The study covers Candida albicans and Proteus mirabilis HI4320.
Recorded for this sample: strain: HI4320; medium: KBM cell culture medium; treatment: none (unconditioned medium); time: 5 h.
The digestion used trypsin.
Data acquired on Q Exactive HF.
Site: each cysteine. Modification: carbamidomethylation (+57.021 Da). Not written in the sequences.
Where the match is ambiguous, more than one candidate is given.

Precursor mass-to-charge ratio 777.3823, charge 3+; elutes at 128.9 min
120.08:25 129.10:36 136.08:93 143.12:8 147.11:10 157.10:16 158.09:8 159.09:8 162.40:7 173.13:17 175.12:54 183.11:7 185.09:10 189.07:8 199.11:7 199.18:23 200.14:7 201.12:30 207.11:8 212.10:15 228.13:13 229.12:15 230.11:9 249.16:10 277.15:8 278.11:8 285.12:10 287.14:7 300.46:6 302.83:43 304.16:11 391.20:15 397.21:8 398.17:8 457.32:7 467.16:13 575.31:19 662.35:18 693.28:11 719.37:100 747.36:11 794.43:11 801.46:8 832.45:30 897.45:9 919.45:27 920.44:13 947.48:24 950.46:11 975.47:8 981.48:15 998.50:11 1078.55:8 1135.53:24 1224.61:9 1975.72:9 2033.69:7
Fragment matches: y1+ (175.12), y2+ (304.16), y5+ (575.31), y6+ (662.35), y7+ (719.37), y8+ (832.45), y9+ (947.48), y11+ (1135.53), b8+ (919.45), y1-NH3+ (158.09), y2-NH3+ (287.14), a2+ (199.18), int. GM (189.07), int. DI-CO (201.12), int. DI (229.12), int. IY-CO (249.16), int. IY (277.15), int. NY (278.11), int. YGMD (467.16), imm(Y) (136.08)
Possible peptides: {"LLKDGNYDIYGMDIGSSAIER": "90%"}
Theoretical neutral mass: 2329.1260 Da
Precursor mass error: -0.4 ppm
Intensity explained: 55%
Bonds covered: 9 of 20
Protein: Bifunctional polymyxin resistance protein ArnA (arnA, B4ETL7)
Species: Proteus mirabilis
Measured neutral mass: 2329.125 Da